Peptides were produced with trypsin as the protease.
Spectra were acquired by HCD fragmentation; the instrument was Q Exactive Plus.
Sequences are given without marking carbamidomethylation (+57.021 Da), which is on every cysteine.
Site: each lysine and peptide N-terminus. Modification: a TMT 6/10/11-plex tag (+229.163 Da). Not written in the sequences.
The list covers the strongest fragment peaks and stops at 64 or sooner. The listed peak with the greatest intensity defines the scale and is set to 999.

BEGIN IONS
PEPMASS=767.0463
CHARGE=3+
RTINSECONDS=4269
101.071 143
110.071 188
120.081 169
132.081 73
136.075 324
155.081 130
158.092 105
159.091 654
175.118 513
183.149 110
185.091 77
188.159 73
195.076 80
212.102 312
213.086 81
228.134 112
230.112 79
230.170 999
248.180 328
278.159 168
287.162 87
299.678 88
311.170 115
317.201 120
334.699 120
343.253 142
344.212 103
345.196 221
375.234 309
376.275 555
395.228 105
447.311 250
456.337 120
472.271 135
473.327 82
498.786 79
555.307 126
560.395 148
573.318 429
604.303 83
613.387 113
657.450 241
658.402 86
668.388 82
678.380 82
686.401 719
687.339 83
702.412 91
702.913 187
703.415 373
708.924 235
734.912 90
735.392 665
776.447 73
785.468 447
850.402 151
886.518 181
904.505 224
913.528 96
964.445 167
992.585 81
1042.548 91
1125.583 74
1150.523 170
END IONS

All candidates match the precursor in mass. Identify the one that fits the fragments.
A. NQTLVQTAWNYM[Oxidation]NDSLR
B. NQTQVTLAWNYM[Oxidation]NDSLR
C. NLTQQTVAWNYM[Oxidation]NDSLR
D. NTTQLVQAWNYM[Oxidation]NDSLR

A, i.e. NQTLVQTAWNYM[Oxidation]NDSLR. How many b and y ions match? 9 for A, 6 for B, 5 for C and 5 for D.

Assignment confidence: high
Assigned peaks:
y1: 175.118
y3: 375.234
y5: 604.303
b1: 344.212
b2: 472.271
b3: 573.318
b4: 686.401
b5: 785.468
b6: 913.528
y1-17: 158.092
y6-64: 687.339
y7-64: 850.402
y8-64: 964.445
y9-64: 1150.523
b3-18: 555.307
b4-18: 668.388
a4: 658.402
immonium Q: 101.071
immonium Y: 136.075
immonium W: 159.091
intact tag: 230.170